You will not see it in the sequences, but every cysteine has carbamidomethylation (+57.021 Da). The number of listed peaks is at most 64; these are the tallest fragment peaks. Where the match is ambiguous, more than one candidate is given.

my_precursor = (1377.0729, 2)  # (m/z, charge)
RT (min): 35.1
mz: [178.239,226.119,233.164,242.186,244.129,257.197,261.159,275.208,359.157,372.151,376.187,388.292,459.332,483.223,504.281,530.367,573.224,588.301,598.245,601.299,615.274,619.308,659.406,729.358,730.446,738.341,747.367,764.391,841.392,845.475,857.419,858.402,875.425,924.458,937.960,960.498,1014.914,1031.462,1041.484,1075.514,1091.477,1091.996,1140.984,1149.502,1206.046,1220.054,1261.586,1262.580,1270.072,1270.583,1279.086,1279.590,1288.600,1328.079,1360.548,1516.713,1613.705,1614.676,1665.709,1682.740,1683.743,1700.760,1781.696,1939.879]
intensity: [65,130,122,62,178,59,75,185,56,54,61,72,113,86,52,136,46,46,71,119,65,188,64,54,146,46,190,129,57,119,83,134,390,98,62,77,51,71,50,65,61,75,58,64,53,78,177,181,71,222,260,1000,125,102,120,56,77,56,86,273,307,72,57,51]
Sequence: FIDKDQQPS(ph)GS(ph)EGEDDDAEAALKK
P(correct): 99%
Precursor mass error: +5.8 ppm; Share of listed intensity explained: 40%; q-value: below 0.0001; From protein: THUMP domain-containing protein 1 (Thumpd1, Q99J36); Position in protein: 78-101; Species: Mus musculus; Residues the ladder does not order: F1-I2, P8-E12, G13-D15
Ions assigned: 275.208 is y2, 388.292 is y3, 459.332 is y4, 530.367 is y5, 659.406 is y6, 730.446 is y7, 845.475 is y8, 960.498 is y9, 1261.586 is y12, 261.159 is b2, 376.187 is b3, 504.281 is b4, 619.308 is b5, 747.367 is b6, 875.425 is b7, 257.197 is y2-H2O, 601.299 is b5-H2O, 729.358 is b6-H2O, 857.419 is b7-H2O, 858.402 is b7-NH3, 233.164 is a2, 1328.079 is precursor-H3PO4 2+, 359.157 is DKD internal, 372.151 is DQQ internal, 1262.580 is y12 iso1

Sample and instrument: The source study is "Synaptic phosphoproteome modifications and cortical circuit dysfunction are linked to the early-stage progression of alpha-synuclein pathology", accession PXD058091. In terms of species, the sample is from Mus musculus. Recorded for this sample: strain: C57; material: sensorimotor cortex homogenate; treatment: alpha-synuclein preformed fibrils; time: 3 months post-injection; extract: phosphopeptide enrichment (PolyMAC). Proteolysis was carried out with trypsin. Spectra were recorded on Orbitrap Fusion Lumos using HCD fragmentation.